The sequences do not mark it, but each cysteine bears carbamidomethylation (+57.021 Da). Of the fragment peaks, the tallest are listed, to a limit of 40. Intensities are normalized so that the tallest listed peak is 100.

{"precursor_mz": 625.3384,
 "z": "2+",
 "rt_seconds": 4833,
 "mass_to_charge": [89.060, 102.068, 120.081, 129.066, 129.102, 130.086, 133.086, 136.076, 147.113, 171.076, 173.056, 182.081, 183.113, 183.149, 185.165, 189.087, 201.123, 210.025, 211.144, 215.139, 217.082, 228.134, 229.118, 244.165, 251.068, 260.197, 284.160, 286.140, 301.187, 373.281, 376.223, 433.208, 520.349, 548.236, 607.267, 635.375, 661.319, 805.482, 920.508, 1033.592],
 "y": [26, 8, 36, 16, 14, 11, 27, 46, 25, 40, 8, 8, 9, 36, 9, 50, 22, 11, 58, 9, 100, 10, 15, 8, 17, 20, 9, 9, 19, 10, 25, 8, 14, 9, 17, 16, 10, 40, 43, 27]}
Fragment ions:
mz,ion
147.11,y1 +K
260.20,y2 +L
373.28,y3 +I
520.35,y4 +F
635.38,y5 +D
805.48,y7 +GL
920.51,y8 +D
1033.59,y9 +L
217.08,b2 +TD
129.10,y1-H2O
130.09,y1-NH3
189.09,a2
173.06,internal-DG
201.12,internal-DL-CO
229.12,internal-DL
286.14,internal-LDG
433.21,internal-GLDF
120.08,immonium F
Proposed peptide: TDLDGLDFILK - 99%
Mods: none
Chemical formula: C57H92N12O19
Calculated mass: 1248.6602 Da
Explained intensity: 52%
Bonds covered: 8 of 10
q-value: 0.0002
Neutral mass: 1248.662 Da
Order not shown by the fragments: T1-D2, G5-L6

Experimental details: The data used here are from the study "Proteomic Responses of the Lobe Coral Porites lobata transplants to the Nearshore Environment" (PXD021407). The sample derives from Porites lobata. The digestion used trypsin. Acquisition details: instrument Q Exactive, fragmentation HCD.